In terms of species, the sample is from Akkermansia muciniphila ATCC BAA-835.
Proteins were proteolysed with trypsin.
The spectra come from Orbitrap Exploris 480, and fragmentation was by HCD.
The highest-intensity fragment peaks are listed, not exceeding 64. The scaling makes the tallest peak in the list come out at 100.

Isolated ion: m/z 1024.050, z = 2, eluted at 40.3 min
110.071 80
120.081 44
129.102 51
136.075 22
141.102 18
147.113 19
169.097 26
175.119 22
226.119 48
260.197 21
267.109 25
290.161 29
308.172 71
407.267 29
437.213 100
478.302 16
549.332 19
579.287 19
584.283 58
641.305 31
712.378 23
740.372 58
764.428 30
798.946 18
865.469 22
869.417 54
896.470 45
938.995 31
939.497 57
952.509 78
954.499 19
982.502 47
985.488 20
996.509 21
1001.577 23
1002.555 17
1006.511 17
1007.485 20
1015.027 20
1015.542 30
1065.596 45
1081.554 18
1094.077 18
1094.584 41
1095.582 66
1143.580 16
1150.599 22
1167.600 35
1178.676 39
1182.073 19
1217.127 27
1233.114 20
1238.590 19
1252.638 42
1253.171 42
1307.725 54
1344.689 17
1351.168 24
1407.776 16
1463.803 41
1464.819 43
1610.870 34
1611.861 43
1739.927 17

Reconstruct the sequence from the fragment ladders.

For the precursor at m/z 1024.050 in charge state 2+, the neutral mass is 2046.085 Da.

y-ion series, C-terminus onward, starting at 19.018 (water plus a proton):
y1 147.113: +128.095 = K
y2 260.197: +113.084 = L/I
y3 407.267: +147.070 = F
y4 478.302: +71.035 = A
y(n) 764.428: +286.126 = an unread stretch
y(n) 865.469: +101.041 = T
y(n) 952.509: +87.040 = S
y(n) 1065.596: +113.087 = L/I
y(n) 1178.676: +113.080 = L/I
y(n) 1307.725: +129.049 = E
y(n) 1463.803: +156.078 = a gap, perhaps G + V
y(n) 1610.870: +147.067 = F
y(n) 1739.927: +129.057 = E
Difference between MH+ and the last y ion: 307.17 = an unread stretch

Reading from the N-terminal end, the b series starts at a proton (1.007):
b(n) 308.172: +307.165 = an unread stretch
b(n) 437.213: +129.041 = E
b(n) 584.283: +147.070 = F
b(n) 641.305: +57.022 = G
b(n) 740.372: +99.067 = V
b(n) 869.417: +129.045 = E
b(n) 982.502: +113.085 = L/I
b(n) 1095.582: +113.080 = L/I

The steps fix <gap 307.165>EFGVELLST<gap 286.126>AFLK, where a mass stands for residues that they leave open. Mass does not tell L from I, so L stands for either.

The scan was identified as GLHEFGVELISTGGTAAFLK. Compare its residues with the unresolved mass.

The gap of 307.165 is GLH, calculated 307.164.
The gap of 286.126 is GGTA, calculated 286.128.
The whole peptide comes to 2046.079 Da, against 2046.085 measured.

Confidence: very high, 99%
Interpreted peaks:
147.113 y1
260.197 y2
407.267 y3
478.302 y4
764.428 y8
865.469 y9
952.509 y10
1065.596 y11
1178.676 y12
1307.725 y13
1463.803 y15
1610.870 y16
1739.927 y17
938.995 y18^2
308.172 b3
437.213 b4
584.283 b5
641.305 b6
740.372 b7
869.417 b8
982.502 b9
1095.582 b10
129.102 y1-18
290.161 b3-18
712.378 a7
954.499 a9
1015.542 prec-17^2
267.109 int(HE)
110.071 imm(H)
120.081 imm(F)
939.497 y18^2 isotope
1464.819 y15 isotope
1611.861 y16 isotope